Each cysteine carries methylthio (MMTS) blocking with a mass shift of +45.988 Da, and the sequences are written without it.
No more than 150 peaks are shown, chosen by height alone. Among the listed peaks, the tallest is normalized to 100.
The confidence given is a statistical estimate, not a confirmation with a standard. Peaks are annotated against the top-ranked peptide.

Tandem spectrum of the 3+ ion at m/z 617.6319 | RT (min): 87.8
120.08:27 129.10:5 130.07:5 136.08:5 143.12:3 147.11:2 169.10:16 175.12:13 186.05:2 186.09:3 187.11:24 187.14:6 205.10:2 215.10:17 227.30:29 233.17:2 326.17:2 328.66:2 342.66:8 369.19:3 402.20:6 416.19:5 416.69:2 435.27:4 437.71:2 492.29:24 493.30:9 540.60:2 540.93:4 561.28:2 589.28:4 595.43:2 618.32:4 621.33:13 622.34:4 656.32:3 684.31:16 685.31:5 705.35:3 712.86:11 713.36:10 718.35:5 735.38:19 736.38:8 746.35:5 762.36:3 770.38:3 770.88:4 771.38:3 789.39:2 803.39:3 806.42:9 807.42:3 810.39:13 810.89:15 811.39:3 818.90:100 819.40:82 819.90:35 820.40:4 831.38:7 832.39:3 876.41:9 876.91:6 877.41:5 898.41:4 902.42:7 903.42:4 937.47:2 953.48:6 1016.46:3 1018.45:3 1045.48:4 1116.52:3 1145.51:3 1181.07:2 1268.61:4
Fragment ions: y(1) +R (175.12), y(3) +FL (435.27), y(4) +G (492.29), y(5) +E (621.33), y(6) +N (735.38), y(7) +A (806.42), y(8) +F (953.48), y(10) +WE (1268.61), y(11)^2 +R (712.86), y(12)^2 +D (770.38), y(13)^2 +P (818.90), y(14)^2 +D (876.41), b(2) +VD (215.10), b(7) (898.41), b(8) +F (1045.48), b(9) +A (1116.52), y(6)-17 (718.35), y(7)-17 (789.39), y(13)-17^2 (810.39), a(2) (187.11), internal-AN (186.09), internal-GF (205.10), internal-PDR (369.19), internal-PDRWE (684.31), internal-PDRWEF (831.38), imm(F) (120.08), y(4) isotope (493.30), y(5) isotope (622.34), internal-PDRWE isotope (685.31), y(11)^2 isotope (713.36), y(6) isotope (736.38), y(12)^2 isotope (770.88), y(12)^2 2nd isotope (771.38), y(7) isotope (807.42), y(13)-17^2 isotope (810.89), y(13)-17^2 2nd isotope (811.39), y(13)^2 isotope (819.40), y(13)^2 2nd isotope (819.90), y(13)^2 3rd isotope (820.40), internal-PDRWEF isotope (832.39), y(14)^2 isotope (876.91), y(14)^2 2nd isotope (877.41)
Interpretation: VDPDRWEFANEGFLR
Estimated confidence: near certain, 99%
Mods: none; Molecular formula: C84H119N23O25; Monoisotopic mass: 1849.8747 Da; Precursor error: -0.5 ppm; Explained intensity: 77%; Bond coverage: 12 of 14; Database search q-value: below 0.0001; Measured neutral mass: 1849.874 Da; Order not fixed by the main ion series: W6-E7, F13-L14

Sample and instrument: The sample originates from Arabidopsis thaliana. Proteolysis: trypsin. Fragmentation was carried out by HCD, with Orbitrap Exploris 480 as the instrument.